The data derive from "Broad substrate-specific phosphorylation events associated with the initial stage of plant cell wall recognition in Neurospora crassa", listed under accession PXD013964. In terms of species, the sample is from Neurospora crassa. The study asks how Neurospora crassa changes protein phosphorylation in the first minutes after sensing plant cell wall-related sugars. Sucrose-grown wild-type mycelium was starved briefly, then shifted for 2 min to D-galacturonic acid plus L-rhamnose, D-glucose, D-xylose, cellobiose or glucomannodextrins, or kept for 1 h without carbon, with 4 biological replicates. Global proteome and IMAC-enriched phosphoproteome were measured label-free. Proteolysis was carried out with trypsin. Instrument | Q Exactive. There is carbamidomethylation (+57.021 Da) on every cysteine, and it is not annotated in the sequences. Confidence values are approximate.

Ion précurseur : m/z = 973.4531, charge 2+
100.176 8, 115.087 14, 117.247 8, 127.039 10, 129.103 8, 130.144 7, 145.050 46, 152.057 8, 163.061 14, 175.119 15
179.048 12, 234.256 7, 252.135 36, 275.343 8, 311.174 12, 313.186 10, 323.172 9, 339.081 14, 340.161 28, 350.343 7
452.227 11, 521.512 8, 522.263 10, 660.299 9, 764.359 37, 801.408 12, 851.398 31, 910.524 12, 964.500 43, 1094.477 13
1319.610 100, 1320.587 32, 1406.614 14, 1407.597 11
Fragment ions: y1 +R 175.119; y4 +GYG 452.227; y7 +PQS 764.359; y8 +S 851.398; y10 +NE 1094.477; y13 +PGA 1319.610; y13^2 660.299; y14 +S 1406.614; b7-H2O 522.263; a2 129.103; int PGAN 340.161
Call: VGGGPATSPGANESPQSGYGR - 0.90
Mods: none; Formula: C80H124N26O31; Calculated mass: 1944.8926 Da; Precursor mass error: -0.5 ppm; Intensity explained: 44%; Cleavages seen: 7 of 20; Source protein: F-box domain-containing protein (NCU06688, Q1K747); Location: 611-631; Precursor neutral mass: 1944.892 Da; Residues whose order the peaks leave open: V1-T7, P9-A11, N12-E13, P15-S17, G18-G20